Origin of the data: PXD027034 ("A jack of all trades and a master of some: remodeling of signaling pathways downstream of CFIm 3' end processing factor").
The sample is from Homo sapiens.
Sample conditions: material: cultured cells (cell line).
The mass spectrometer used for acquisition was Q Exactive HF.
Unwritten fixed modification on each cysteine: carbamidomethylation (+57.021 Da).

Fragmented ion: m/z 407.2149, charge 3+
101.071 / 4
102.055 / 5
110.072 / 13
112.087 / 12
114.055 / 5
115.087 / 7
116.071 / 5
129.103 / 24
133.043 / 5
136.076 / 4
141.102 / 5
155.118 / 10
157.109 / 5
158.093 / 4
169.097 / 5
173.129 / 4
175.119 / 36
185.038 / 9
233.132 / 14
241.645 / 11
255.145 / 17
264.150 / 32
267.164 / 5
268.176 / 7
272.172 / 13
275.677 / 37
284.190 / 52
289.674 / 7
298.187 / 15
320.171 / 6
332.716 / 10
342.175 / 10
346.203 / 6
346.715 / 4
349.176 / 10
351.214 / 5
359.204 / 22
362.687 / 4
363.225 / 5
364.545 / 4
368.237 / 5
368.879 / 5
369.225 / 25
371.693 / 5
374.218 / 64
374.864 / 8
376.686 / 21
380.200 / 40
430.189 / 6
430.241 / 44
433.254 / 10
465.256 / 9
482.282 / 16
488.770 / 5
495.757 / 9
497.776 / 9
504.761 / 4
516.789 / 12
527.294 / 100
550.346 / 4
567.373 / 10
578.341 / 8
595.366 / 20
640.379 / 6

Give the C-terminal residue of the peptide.
R, arginine.

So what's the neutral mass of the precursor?
1218.623 Da, obtained as 3 × (m/z − 1.00728).

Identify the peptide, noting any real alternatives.
KRQS(+79.97)LPASPR
Posterior probability: 99%
Competing matches: none in contention

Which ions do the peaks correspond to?
101.071: Q immonium
112.087: R-NH3 immonium
157.109: y1-H2O
158.093: y1-NH3
175.119: y1
241.645: b4-H3PO4++
255.145: y2-NH3
264.150: y5++
268.176: b2-NH3
272.172: y2
298.187: b5-H3PO4++
342.175: y3-NH3
346.715: b6-H3PO4++
359.204: y3
430.241: y4
482.282: b4-H3PO4
527.294: y5
595.366: b5-H3PO4
640.379: y6

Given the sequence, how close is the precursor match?
Calculated m/z: 407.2151; error: -0.5 ppm.

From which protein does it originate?
MAP7 domain-containing protein 1 (MAP7D1, Q3KQU3), residues 439 to 448.